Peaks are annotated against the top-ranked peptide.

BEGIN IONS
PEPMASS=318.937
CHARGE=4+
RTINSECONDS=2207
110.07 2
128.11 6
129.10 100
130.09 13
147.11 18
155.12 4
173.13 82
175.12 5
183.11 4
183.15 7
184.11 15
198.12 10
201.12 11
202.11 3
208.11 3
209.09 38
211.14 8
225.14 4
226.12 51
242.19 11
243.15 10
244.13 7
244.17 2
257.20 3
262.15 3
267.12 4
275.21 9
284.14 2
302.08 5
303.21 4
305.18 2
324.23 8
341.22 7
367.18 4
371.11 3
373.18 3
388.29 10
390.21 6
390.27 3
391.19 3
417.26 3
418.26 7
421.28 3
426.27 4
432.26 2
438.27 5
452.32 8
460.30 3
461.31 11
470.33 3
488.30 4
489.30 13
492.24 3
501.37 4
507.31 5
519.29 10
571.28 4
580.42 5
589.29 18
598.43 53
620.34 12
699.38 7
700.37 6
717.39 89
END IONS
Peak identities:
  129.10 y1-H2O
  717.39 y6
  173.13 a2
  147.11 y1
  130.09 y1-NH3
  620.34 y5
  201.12 b2
  519.29 y4
  699.38 y6-H2O
  183.11 b2-H2O
  303.21 y2
  571.28 int. PTSER
  373.18 int. SER
  432.26 y3
Potential peptides: {"LSINKPTSERK": "almost certain"}
Modifications: none
Molecular formula: C54H97N17O18
Calculated mass: 1271.7197 Da
Share of listed intensity explained: 46%
From protein: Kinetochore protein NDC80 homolog (NDC80, O14777)
Location: 43-53
Species: Homo sapiens
Residues whose order the peaks leave open: L1-S2, I3-K5

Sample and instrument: Sample source (organism): Homo sapiens. Conditions of this sample: strain: HEK293T; material: cells; method: Q Exactive, data-dependent MS/MS. The sample was digested using trypsin. Fragmentation type: HCD.